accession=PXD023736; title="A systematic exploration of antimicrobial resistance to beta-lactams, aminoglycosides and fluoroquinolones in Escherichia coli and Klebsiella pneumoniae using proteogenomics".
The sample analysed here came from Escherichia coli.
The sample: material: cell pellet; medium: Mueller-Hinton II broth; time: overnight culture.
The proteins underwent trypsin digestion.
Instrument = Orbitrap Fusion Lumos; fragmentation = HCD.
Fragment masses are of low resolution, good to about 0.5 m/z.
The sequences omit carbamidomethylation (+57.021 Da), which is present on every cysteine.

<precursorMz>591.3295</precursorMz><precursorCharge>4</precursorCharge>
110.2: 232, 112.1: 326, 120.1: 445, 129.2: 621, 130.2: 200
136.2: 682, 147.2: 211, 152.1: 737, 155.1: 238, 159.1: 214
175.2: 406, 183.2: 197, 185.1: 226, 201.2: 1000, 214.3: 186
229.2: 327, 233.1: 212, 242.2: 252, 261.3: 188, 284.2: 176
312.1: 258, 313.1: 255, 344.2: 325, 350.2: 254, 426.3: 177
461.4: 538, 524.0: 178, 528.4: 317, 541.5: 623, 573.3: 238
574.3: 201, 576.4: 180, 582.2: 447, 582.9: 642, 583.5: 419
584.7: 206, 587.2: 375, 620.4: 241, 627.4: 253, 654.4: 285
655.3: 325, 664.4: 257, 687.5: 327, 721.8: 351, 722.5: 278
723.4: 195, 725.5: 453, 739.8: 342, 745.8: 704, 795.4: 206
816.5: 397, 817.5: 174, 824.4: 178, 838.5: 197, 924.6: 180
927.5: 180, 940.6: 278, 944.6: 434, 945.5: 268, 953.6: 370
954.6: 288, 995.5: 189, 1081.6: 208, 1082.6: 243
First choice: KAAESRPAPFLIHQESNVIVR (high)
Mods: none
Chemical formula: C105H172N32O30
Explained intensity: 34%
Cleavages seen: 9 of 20
Neutral mass: 2361.289 Da
Residues the ladder does not order: S5-F10, S16-V20
Peaks accounted for: 110.2 is immonium H | 120.1 is immonium F | 136.2 is b3++ | 175.2 is y1 | 183.2 is b2-NH3 | 528.4 is b10++ | 541.5 is y9++ | 587.2 is precursor-H2O++++ | 654.4 is y11++ | 655.3 is y17+++ | 687.5 is y6 | 722.5 is b7-H2O | 745.8 is y20+++ | 816.5 is y7 | 817.5 is y7 M+1 | 838.5 is b15++ | 927.5 is y8-NH3 | 944.6 is y8 | 945.5 is y8 M+1 | 1081.6 is y9